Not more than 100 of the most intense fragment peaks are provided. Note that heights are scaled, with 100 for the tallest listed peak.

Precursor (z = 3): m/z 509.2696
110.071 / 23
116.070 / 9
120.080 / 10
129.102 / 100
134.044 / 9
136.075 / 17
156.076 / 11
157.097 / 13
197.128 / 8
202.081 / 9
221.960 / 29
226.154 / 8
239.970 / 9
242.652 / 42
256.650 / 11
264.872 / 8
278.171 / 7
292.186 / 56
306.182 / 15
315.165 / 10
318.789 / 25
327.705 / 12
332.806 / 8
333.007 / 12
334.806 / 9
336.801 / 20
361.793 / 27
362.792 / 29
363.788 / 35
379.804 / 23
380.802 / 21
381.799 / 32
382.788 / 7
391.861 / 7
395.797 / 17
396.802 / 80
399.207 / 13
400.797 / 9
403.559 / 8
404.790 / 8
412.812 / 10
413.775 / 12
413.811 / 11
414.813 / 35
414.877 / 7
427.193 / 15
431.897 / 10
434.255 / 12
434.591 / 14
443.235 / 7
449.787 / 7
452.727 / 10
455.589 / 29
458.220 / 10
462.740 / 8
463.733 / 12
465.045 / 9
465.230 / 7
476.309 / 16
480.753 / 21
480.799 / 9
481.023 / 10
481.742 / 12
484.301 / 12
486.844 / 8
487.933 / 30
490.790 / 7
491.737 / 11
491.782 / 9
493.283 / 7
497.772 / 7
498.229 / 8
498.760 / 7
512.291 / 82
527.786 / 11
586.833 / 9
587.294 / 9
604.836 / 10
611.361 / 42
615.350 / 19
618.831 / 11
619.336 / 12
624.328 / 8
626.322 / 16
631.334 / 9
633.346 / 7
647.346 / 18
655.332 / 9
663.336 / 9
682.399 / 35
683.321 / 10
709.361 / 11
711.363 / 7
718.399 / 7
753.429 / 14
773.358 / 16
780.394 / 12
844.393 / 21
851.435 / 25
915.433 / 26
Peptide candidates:
1. GARNIVAAM(+15.99)KAHGVD | 99%
Modifications: oxidation on M9; Backbone bonds with an ion: 11 of 14; Measured neutral mass: 1524.787 Da
Annotation: 110.071 imm(H); 134.044 y1; 256.650 b5^2; 306.182 b6^2; 399.207 b4; 427.193 y4; 458.220 y9^2; 487.933 precursor-CH4SO^3; 498.229 y5; 512.291 b5; 611.361 b6; 618.831 b12^2; 619.336 b12^2+i; 626.322 y6; 647.346 b13^2; 682.399 b7; 709.361 y7-CH4SO; 753.429 b8; 773.358 y7; 780.394 y8-CH4SO; 844.393 y8; 851.435 y9-CH4SO; 915.433 y9

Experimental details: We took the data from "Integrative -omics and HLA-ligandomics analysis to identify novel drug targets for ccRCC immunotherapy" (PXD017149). Organism(s): Homo sapiens. Protease: none. MS2 spectra: HCD, acquired on LTQ Orbitrap.